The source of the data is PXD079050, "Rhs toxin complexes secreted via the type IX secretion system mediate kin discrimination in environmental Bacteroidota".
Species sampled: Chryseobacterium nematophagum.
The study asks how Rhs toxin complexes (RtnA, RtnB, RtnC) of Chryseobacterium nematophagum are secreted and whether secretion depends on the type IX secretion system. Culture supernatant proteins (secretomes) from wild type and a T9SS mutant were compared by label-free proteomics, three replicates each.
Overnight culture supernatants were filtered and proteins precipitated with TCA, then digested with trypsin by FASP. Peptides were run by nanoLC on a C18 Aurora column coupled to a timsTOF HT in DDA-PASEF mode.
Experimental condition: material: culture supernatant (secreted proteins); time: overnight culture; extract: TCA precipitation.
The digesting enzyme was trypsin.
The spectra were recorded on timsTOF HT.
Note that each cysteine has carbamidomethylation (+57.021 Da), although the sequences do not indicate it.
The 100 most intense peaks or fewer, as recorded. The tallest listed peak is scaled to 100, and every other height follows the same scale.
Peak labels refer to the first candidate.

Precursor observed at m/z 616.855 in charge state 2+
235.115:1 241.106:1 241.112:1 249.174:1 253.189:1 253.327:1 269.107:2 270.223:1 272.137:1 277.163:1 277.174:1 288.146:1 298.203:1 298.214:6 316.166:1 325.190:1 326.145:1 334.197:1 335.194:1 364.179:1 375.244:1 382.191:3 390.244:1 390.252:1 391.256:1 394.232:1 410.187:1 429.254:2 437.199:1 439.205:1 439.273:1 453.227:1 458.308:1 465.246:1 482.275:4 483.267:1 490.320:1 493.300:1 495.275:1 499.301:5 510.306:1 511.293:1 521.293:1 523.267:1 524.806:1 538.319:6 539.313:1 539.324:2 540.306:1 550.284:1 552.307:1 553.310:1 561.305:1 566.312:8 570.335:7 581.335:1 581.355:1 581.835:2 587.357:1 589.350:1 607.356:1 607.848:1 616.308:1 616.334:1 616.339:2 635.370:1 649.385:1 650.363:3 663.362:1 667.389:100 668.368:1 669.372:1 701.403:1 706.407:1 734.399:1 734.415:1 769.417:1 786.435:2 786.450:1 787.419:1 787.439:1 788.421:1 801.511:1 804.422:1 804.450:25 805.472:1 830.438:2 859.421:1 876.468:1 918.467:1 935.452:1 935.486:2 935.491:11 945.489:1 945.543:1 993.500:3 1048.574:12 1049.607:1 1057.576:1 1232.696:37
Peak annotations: 241.112 internal MH-CO, 269.107 internal MH, 270.223 a3, 272.137 y2-NH3, 277.163 y5-NH3++, 298.214 b3, 325.190 internal PIN, 334.197 y6++, 382.191 internal IMH, 429.254 b4, 437.199 internal MHPA, 482.275 y4-NH3, 495.275 internal IIMH, 499.301 y4, 538.319 a5, 539.324 a5 13C, 566.312 b5, 570.335 y5, 581.335 y10++, 581.835 y10++ 13C, 607.848 precursor-H2O++, 635.370 a6, 650.363 y6-NH3, 663.362 b6, 667.389 y6, 706.407 a7, 734.399 b7, 787.419 y7-NH3, 788.421 y7-NH3 13C, 804.450 y7, 918.467 y8-NH3, 935.486 y8, 1048.574 y9, 1232.696 precursor
Suggested sequence: AIIMHPAPINR 99%
Calculated mass: 1231.6859 Da; Share of listed intensity explained: 82%; Bonds covered: 7 of 10; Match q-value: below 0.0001; Source protein: Aspartate carbamoyltransferase (pyrB, A0A3M7TGF5); Protein positions: 243-253; Organism: Chryseobacterium nematophagum; Observed mass: 1231.695 Da